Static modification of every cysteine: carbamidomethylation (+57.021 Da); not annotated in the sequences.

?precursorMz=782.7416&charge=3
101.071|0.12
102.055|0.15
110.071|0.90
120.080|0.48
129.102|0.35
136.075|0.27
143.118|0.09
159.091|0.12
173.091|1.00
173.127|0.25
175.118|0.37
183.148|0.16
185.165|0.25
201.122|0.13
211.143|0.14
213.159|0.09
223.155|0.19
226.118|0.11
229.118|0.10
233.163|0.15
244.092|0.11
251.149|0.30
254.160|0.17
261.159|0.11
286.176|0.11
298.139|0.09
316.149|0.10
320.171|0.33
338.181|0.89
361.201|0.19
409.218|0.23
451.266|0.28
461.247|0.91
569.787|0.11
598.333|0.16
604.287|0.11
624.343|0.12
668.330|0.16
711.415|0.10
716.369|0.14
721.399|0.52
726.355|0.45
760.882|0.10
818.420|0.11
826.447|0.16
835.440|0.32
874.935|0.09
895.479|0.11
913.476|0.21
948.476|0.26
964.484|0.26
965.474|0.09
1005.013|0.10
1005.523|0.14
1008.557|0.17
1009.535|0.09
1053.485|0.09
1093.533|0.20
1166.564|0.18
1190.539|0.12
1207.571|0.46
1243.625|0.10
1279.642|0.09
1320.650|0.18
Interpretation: SIHLFIDSLLNEENPSKAYR
Confidence in the match: 99%
Formula: C105H164N28O33
Calculated monoisotopic mass: 2345.2016 Da
Intensity explained: 65%
Cleavages seen: 17 of 19
From protein: Lipoprotein lipase (Lpl, P11152)
Species: Mus musculus
Observed mass: 2345.203 Da
Stretches of unproven order: S1-I2, S16-K17
Fragment assignments:
* 175.118 = y1
* 409.218 = y3
* 624.343 = y5
* 721.399 = y6
* 361.201 = y6²⁺
* 835.440 = y7
* 964.484 = y8
* 1093.533 = y9
* 1207.571 = y10
* 604.287 = y10²⁺
* 1320.650 = y11
* 760.882 = y13²⁺
* 874.935 = y15²⁺
* 948.476 = y16²⁺
* 201.122 = b2
* 338.181 = b3
* 451.266 = b4
* 598.333 = b5
* 711.415 = b6
* 826.447 = b7
* 913.476 = b8
* 1005.013 = b18²⁺
* 818.420 = y7-NH3
* 1190.539 = y10-NH3
* 320.171 = b3-H2O
* 1008.557 = b9-H2O
* 173.127 = a2
* 223.155 = internal IH-CO
* 229.118 = internal ID
* 233.163 = internal LF-CO
* 244.092 = internal NE
* 251.149 = internal IH
* 261.159 = internal LF
* 298.139 = internal IDS-H2O
* 316.149 = internal IDS
* 102.055 = Imm-E
* 110.071 = Imm-H
* 120.080 = Imm-F
* 136.075 = Imm-Y
* 1005.523 = b18²⁺ M+1

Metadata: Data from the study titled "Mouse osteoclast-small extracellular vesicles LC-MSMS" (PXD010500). Sample origin: Mus musculus. Recorded for this sample: strain: RAW264.7; material: small extracellular vesicles from maturing osteoclasts; treatment: RANKL 100 ng/mL and M-CSF 10 ng/mL; medium: alpha-MEM with 10% FBS; extract: 100,000 g pellet, tryptic digest. Digestion of the proteins employed trypsin. The instrument in this experiment was Q Exactive.